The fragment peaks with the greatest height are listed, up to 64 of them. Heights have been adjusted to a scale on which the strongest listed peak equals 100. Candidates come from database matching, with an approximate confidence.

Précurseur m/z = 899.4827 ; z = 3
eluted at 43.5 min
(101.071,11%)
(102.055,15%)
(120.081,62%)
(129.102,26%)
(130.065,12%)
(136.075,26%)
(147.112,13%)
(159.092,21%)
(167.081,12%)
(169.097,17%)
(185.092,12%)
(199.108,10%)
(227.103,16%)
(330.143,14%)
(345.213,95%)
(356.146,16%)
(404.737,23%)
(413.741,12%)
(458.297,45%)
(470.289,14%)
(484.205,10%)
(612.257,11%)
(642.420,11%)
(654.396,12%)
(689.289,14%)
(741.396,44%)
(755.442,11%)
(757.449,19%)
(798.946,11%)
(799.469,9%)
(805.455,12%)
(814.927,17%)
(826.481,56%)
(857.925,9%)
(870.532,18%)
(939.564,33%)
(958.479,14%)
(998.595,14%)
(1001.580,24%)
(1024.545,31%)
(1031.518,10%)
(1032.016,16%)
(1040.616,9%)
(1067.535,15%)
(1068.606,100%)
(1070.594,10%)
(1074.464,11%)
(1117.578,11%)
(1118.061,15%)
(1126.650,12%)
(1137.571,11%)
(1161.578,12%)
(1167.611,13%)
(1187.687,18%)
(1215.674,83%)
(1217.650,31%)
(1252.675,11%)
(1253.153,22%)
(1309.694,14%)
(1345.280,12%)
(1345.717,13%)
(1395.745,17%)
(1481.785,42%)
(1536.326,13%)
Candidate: RLALAETALEFPEEQQLDAILPTK, strong, 90%
PTMs: none; Error: -6.3 ppm; Share of listed intensity explained: 64%; Bond coverage: 14 of 23; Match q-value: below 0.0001; Protein: Beta sliding clamp (Amuc_0816, B2UQB4); Observed mass: 2695.426 Da; Order not shown by the fragments: R1-E6, P12-E14, A19-I20, P22-T23
Marked peaks:
y1: 147.11
y3: 345.21
y4: 458.30
y6: 642.42
y7: 757.45
y8: 870.53
y9: 998.60
y10: 1126.65
y13: 1481.79
y13^2: 741.40
y14^2: 814.93
b6: 654.40
b7: 755.44
b8: 826.48
b8^2: 413.74
b9: 939.56
b9^2: 470.29
b10: 1068.61
b11: 1215.67
y1-H2O: 129.10
b8-H2O^2: 404.74
b21-H2O^2: 1167.61
a10: 1040.62
a11: 1187.69
int(PT): 199.11
int(PE): 227.10
int(PEE): 356.15
int(PEEQ): 484.21
Imm-Q: 101.07
Imm-E: 102.06
Imm-F: 120.08
Probable co-eluting peptide: QNPEGYWAQPSYPALTALAVTAYMRDPANQGKPVPEYIRK (5+), giving b6 689.29, y6 805.46, y8 1001.58, b9 1074.46

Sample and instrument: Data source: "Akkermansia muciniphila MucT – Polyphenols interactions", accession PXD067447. Organism: Akkermansia muciniphila ATCC BAA-835. Sample details: strain: MucT (ATCC BAA-835); material: cells; medium: basal medium; treatment: vehicle control; time: 12 h. Protease: trypsin. Acquired on Orbitrap Exploris 480 with HCD.